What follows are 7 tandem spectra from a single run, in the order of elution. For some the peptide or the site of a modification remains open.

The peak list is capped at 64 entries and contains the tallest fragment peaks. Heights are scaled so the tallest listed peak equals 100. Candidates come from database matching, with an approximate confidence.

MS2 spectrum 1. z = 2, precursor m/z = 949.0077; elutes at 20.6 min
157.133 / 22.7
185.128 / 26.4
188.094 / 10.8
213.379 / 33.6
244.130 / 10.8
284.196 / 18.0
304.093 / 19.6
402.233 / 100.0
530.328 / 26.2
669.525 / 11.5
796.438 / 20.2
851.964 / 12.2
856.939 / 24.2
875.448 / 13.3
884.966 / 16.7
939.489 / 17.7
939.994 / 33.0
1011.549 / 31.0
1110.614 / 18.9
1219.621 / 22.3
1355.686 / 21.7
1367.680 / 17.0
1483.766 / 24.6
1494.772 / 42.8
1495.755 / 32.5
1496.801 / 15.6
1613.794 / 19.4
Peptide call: AIVEGANMVSKHEKPSAK selected as M+1 - high, 99%
Protein: Large ribosomal subunit protein uL24 (rplX, A0A1H4NA00); Residues: 36-53
Identified fragments: a2 (157.133) | b2 (185.128) | b3 (284.196) | y4 (402.233) | y5 (530.328) | y7 (796.438) | b17(2+) (875.448) | parent-18(2+) (939.489) | parent-17(2+) (939.994) | y9 (1011.549) | y10 (1110.614) | b12-18 (1219.621) | y12 (1355.686) | y14 (1483.766) | b14 (1494.772)

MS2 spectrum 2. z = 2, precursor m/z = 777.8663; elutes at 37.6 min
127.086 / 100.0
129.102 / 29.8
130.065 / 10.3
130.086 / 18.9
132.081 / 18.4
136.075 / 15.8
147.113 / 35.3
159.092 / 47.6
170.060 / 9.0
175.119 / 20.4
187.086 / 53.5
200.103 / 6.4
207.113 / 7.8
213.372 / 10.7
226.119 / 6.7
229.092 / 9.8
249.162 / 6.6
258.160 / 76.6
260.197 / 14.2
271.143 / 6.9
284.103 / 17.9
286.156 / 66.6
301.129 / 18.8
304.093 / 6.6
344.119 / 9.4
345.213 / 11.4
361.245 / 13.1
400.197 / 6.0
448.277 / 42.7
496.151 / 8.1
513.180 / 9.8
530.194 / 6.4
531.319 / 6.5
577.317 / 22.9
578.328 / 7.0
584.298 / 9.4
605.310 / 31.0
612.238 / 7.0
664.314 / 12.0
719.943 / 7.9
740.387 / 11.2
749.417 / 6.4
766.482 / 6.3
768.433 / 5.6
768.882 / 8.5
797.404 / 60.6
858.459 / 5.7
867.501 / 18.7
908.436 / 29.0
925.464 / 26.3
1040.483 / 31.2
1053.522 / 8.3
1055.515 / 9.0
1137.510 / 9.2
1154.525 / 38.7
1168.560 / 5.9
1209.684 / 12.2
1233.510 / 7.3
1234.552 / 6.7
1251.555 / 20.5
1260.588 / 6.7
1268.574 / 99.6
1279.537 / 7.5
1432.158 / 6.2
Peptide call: VWNNDQGYESTIK selected as M+1 - high, 99%
Identified fragments: y1-18 (129.102) | y1-17 (130.086) | immonium Y (136.075) | y1 (147.113) | immonium W (159.092) | internal NN (229.092) | a2 (258.160) | y2 (260.197) | b2 (286.156) | internal WN (301.129) | internal NND (344.119) | y3 (361.245) | b3 (400.197) | y4 (448.277) | y5 (577.317) | b5-17 (612.238) | y6 (740.387) | y7 (797.404) | y8-17 (908.436) | y8 (925.464) | y9 (1040.483) | y10-17 (1137.510) | y10 (1154.525) | y11-17 (1251.555) | y11 (1268.574)

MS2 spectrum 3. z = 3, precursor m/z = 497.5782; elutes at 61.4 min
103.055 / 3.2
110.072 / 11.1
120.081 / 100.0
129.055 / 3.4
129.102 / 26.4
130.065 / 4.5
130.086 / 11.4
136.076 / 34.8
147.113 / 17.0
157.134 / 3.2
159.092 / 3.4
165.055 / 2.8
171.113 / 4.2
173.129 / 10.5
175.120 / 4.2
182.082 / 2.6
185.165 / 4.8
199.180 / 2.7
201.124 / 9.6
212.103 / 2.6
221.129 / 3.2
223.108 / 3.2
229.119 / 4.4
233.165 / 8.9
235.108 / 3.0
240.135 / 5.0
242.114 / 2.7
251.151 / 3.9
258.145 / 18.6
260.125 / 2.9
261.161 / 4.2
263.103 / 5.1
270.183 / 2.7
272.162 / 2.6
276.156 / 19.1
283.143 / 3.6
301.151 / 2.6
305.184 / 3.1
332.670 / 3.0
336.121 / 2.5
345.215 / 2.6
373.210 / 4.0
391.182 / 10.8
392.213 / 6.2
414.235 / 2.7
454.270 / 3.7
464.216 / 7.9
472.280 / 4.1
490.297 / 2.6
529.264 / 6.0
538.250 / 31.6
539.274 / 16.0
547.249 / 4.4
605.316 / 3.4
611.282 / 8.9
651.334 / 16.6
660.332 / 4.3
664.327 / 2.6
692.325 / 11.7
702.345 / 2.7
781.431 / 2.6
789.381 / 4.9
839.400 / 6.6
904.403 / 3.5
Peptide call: DIKGDYFIFDEK selected as M+1 - high, 99%
Identified fragments: immonium F (120.081) | y1-18 (129.102) | y1-17 (130.086) | immonium Y (136.076) | y1 (147.113) | a2 (201.124) | b2 (229.119) | internal FI-28 (233.165) | internal FD-28 (235.108) | y2-18 (258.145) | internal FI (261.161) | internal FD (263.103) | y2 (276.156) | internal KGD (301.151) | internal GDY (336.121) | y3 (391.182) | b4 (414.235) | internal KGDY (464.216) | b5 (529.264) | y4 (538.250) | y5 (651.334) | a6 (664.327) | b6 (692.325) | b7 (839.400)

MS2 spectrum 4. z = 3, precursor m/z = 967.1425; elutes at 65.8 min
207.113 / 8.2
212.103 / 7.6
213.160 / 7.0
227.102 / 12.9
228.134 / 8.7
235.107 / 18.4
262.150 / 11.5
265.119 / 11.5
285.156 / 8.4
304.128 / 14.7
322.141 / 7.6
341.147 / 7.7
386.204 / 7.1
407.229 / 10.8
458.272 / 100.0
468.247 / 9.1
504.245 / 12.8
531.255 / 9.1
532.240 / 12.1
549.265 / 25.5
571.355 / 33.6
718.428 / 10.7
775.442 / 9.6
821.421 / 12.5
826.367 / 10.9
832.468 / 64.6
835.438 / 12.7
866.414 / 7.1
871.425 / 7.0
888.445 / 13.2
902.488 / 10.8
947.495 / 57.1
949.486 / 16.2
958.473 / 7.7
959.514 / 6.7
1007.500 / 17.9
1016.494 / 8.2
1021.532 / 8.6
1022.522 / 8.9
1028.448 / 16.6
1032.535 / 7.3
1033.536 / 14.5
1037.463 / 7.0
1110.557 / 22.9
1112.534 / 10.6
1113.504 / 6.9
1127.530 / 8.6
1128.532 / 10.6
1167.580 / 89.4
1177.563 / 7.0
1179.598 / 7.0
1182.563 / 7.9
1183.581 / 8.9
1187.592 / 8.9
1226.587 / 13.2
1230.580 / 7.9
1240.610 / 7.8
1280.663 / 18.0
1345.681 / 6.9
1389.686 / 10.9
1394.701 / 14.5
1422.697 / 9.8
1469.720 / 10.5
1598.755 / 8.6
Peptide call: YTGLNPEIQTGNNTNLGYDGGFLPVSR selected as M+2 - medium, 75%; YTGLNPEIQTGN[Deamidated]NTNLGYDGGFLPVSR selected as M+1 - very low, 10%; YTGLNPEIQTGNN[Deamidated]TNLGYDGGFLPVSR selected as M+1 - very low, 10%
Identified fragments for the leading candidate: internal NP (212.103) | internal PE (227.102) | internal LN (228.134) | y2 (262.150) | b2 (265.119) | internal GLN (285.156) | b3-18 (304.128) | b3 (322.141) | internal NPE (341.147) | internal TGLN (386.204) | y4 (458.272) | internal PEIQ (468.247) | b5-18 (531.255) | b5-17 (532.240) | b5 (549.265) | y5 (571.355) | y6 (718.428) | y7 (775.442) | y8 (832.468) | b8-17 (871.425) | b8 (888.445) | y9 (947.495) | b9 (1016.494) | y10 (1110.557) | y11 (1167.580) | y12 (1280.663) | y13 (1394.701)

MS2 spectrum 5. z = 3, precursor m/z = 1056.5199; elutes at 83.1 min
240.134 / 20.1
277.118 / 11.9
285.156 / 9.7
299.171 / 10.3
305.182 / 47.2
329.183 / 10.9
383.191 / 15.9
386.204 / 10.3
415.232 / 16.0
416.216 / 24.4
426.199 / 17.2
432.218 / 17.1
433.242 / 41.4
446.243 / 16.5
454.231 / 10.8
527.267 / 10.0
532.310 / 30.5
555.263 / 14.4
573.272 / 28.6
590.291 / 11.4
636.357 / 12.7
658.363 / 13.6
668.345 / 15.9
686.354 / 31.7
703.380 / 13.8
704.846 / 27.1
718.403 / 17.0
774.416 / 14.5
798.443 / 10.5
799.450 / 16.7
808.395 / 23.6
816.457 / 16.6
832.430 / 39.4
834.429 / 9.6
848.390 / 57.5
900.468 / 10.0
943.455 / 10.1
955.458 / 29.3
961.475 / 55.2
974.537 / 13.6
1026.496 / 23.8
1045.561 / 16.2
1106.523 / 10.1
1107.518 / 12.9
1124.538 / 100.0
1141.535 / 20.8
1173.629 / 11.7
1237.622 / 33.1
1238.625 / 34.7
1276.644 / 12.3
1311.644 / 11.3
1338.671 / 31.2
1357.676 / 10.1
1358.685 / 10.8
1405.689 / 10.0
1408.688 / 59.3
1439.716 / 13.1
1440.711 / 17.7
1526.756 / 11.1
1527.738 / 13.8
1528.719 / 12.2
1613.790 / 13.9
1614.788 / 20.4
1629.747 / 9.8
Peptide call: GSLANFLITSGDVFESSTTLYENWVQGTK selected as M+3 - high, 99%
Identified fragments: b3-18 (240.134) | internal FE (277.118) | internal VQG (285.156) | internal LAN (299.171) | y3 (305.182) | b4 (329.183) | internal SLAN (386.204) | y4-18 (415.232) | y4-17 (416.216) | b5-17 (426.199) | y4 (433.242) | internal LANF (446.243) | y5 (532.310) | b6-17 (573.272) | b6 (590.291) | b7-17 (686.354) | b7 (703.380) | b8 (816.457) | y7 (832.430) | y8 (961.475) | y9-18 (1106.523) | y9-17 (1107.518) | y9 (1124.538) | y10 (1237.622) | y10 M+1 (1238.625) | y11 (1338.671) | b14-17 (1405.689) | y12 (1439.716) | y12 M+1 (1440.711) | y13 (1526.756) | y14 (1613.790) | y14 M+1 (1614.788)

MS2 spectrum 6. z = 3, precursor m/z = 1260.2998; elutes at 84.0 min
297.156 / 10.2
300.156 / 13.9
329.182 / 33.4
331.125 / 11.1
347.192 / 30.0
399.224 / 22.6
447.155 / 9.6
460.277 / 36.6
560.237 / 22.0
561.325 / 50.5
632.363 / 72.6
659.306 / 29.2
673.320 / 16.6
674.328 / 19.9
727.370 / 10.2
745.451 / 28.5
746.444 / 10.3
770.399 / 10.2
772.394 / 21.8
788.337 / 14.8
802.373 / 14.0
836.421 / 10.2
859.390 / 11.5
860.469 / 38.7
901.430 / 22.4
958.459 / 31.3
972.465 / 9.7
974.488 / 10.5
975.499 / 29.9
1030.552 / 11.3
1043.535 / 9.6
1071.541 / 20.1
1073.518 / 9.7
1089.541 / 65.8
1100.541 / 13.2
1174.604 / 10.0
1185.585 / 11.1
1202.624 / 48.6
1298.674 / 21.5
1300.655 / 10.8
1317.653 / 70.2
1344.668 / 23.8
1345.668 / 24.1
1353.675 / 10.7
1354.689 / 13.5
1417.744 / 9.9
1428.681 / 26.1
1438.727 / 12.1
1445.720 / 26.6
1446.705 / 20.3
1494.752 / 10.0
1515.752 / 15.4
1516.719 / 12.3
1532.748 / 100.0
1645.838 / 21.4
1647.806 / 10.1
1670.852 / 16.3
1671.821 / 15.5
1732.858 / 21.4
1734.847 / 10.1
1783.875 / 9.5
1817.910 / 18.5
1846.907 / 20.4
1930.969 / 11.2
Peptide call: VLADMELEGINLDKEFLNSLSQDLNDDIATLEAK selected as M+2 - high, 99%
Identified fragments: internal LAD (300.156) | y3-18 (329.182) | internal SQD (331.125) | y3 (347.192) | b4 (399.224) | internal ADME (447.155) | y4 (460.277) | y5 (561.325) | y6 (632.363) | b6 (659.306) | y7 (745.451) | b7 (772.394) | y8 (860.469) | b8 (901.430) | b9 (958.459) | y9 (975.499) | b10 (1071.541) | y10 (1089.541) | b11 (1185.585) | y11 (1202.624) | b12 (1298.674) | y12 (1317.653) | b24(2+) (1344.668) | y24(2+) (1353.675) | y13-17 (1428.681) | y26(2+) (1438.727) | y13 (1445.720) | y27-17(2+) (1494.752) | b27(2+) (1516.719) | y14 (1532.748) | y15 (1645.838) | b15 (1670.852) | y16 (1732.858) | b16 (1817.910) | y17 (1846.907) | b17 (1930.969)

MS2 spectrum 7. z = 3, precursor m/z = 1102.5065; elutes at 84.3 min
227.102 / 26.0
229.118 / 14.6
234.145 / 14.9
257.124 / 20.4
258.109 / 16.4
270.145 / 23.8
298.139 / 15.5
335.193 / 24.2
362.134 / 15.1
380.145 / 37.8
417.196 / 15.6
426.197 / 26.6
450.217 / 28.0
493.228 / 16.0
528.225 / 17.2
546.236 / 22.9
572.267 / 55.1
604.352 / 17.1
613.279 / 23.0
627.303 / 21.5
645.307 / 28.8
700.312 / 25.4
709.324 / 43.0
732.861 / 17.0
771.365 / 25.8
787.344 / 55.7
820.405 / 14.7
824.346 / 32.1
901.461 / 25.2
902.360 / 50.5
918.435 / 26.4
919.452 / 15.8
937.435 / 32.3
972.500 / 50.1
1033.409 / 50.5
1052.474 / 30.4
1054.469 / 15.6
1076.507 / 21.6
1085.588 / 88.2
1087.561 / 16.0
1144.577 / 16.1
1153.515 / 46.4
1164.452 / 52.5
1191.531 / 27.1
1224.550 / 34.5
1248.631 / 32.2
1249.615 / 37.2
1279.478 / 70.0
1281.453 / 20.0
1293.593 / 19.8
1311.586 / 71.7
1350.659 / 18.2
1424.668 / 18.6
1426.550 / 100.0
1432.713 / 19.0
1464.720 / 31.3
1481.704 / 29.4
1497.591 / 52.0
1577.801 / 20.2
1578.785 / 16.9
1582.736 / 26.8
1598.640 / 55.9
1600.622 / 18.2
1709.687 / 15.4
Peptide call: STVEEVKQAIYTDLQTAFDMMDSSYDTSK selected as M+2 - high, 99%
Identified fragments: internal VE (229.118) | y2 (234.145) | b3-18 (270.145) | y5-18(2+) (298.139) | y3 (335.193) | internal YTD-18 (362.134) | internal YTD (380.145) | b4 (417.196) | y4 (450.217) | internal IYTD (493.228) | b5-18 (528.225) | b5 (546.236) | y5 (613.279) | b6-18 (627.303) | b6 (645.307) | y6 (700.312) | b13(2+) (732.861) | y7 (787.344) | b8 (901.461) | y8 (902.360) | b9 (972.500) | y9 (1033.409) | b10 (1085.588) | y10 (1164.452) | b11 (1248.631) | y11 (1279.478) | b23-18(2+) (1293.593) | y12 (1426.550) | b13 (1464.720) | y13 (1497.591) | b14 (1577.801) | y14 (1598.640) | y15-17 (1709.687)

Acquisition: This one is from Maribacter sp. MAR_2009_72. Proteolysis was carried out with trypsin. Recorded with HCD fragmentation (instrument: Q Exactive HF).